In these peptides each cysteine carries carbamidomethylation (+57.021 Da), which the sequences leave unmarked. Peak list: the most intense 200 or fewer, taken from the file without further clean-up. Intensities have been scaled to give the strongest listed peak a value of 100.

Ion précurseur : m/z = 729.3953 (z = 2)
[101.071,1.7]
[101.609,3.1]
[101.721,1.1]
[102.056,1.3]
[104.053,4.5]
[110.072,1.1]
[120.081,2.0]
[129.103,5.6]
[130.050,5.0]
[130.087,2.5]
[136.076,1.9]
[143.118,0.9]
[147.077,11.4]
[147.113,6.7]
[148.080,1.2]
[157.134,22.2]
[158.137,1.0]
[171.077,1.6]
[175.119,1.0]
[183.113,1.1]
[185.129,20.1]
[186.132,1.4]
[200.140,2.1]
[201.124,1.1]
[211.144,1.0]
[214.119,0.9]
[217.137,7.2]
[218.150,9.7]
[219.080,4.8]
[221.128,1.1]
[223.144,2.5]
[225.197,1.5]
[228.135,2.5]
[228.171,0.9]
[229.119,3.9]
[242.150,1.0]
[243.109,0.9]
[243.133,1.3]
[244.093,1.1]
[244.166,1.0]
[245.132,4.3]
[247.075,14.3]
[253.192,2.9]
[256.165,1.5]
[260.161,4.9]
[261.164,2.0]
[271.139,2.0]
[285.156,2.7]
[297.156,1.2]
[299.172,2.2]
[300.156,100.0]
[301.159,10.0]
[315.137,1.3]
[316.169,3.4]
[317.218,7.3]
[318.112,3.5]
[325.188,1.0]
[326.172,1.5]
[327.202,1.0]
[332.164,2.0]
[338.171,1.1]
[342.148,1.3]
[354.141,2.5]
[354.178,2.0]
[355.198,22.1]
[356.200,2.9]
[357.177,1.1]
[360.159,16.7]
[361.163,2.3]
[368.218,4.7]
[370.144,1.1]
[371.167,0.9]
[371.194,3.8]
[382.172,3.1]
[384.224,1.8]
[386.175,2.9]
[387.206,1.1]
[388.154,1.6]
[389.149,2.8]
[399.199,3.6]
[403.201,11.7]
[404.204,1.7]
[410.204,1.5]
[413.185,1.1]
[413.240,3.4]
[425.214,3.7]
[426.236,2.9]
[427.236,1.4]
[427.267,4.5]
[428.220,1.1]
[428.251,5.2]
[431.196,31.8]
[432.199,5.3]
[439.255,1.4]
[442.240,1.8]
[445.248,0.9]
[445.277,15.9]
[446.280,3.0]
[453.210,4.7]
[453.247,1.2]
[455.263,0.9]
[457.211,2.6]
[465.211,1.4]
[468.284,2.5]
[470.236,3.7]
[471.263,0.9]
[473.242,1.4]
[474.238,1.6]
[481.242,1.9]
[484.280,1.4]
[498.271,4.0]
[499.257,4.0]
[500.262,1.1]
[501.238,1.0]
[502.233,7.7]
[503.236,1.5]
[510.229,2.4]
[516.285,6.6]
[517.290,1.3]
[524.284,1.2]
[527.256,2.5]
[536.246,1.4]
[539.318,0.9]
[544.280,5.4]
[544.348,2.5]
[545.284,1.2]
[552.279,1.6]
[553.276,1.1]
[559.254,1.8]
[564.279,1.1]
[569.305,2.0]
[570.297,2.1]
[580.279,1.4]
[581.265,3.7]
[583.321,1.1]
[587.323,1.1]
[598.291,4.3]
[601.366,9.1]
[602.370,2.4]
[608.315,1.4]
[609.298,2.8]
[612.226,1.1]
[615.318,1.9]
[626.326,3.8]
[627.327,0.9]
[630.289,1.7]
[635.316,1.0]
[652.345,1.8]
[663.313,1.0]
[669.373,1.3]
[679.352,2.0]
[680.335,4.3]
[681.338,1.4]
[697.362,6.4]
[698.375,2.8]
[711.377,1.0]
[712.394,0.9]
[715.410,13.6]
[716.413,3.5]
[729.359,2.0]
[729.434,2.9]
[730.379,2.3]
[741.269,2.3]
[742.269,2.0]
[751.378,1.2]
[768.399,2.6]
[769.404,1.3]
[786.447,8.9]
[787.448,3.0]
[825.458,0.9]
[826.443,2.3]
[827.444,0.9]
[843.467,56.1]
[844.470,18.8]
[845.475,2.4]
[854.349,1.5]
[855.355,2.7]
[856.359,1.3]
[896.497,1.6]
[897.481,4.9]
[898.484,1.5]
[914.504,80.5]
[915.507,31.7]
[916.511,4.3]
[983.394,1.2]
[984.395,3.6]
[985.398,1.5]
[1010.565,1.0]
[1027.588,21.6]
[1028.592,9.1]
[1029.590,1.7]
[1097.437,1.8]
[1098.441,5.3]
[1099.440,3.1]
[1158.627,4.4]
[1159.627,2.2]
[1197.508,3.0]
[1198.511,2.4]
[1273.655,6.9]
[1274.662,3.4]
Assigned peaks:
147.113: y_1
218.150: y_2
317.218: y_3
445.277: y_4
544.348: y_5
601.366: y_6
715.410: y_7
786.447: y_8
843.467: y_9
914.504: y_10
1027.588: y_11
1158.627: y_12
1273.655: y_13
185.129: b_2
300.156: b_3
431.196: b_4
544.280: b_5
615.318: b_6
129.103: y_1-18
130.087: y_1-17
200.140: y_2-18
201.124: y_2-17
427.267: y_4-18
428.251: y_4-17
826.443: y_9-17
897.481: y_10-17
1010.565: y_11-17
413.185: b_4-18
157.134: a_2
403.201: a_4
516.285: a_5
587.323: a_6
217.137: internal MI-28
219.080: internal DM-28
228.135: internal VQ
229.119: internal LD
242.150: internal IAG
243.109: internal GAN
245.132: internal MI
247.075: internal DM
271.139: internal NGV
285.156: internal GVQ
299.172: internal QVA
316.169: internal MIA
327.202: internal VQV
360.159: internal LDM
384.224: internal GVQV
399.199: internal NGVQ
473.242: internal LDMI
101.071: imm Q
104.053: imm M
158.137: a_2 isotope
186.132: b_2 isotope
301.159: b_3 isotope
361.163: internal LDM isotope
404.204: a_4 isotope
432.199: b_4 isotope
446.280: y_4 isotope
517.290: a_5 isotope
545.284: b_5 isotope
602.370: y_6 isotope
716.413: y_7 isotope
787.448: y_8 isotope
827.444: y_9-17 isotope
844.470: y_9 isotope
845.475: y_9 2nd isotope
898.484: y_10-17 isotope
915.507: y_10 isotope
916.511: y_10 2nd isotope
1028.592: y_11 isotope
1029.590: y_11 2nd isotope
1159.627: y_12 isotope
1274.662: y_13 isotope
Best candidate: ALDMIAGANGVQVAK [secure, 99%]
PTMs: none; Calculated mass: 1456.7708 Da; Bonds covered: 13 of 14; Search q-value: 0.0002; Source protein: Uncharacterized protein LOC116298229 (LOC116298229, A0A6P8I3P0); Observed mass: 1456.776 Da; Residues whose order the peaks leave open: A1-L2

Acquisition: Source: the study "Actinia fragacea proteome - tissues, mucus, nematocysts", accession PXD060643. Sample organism: Actinia fragacea. The sample: extract: SDT buffer protein extract, trypsin digest. The protease used was trypsin. Tandem mass spectra were obtained on Q Exactive HF by means of HCD fragmentation.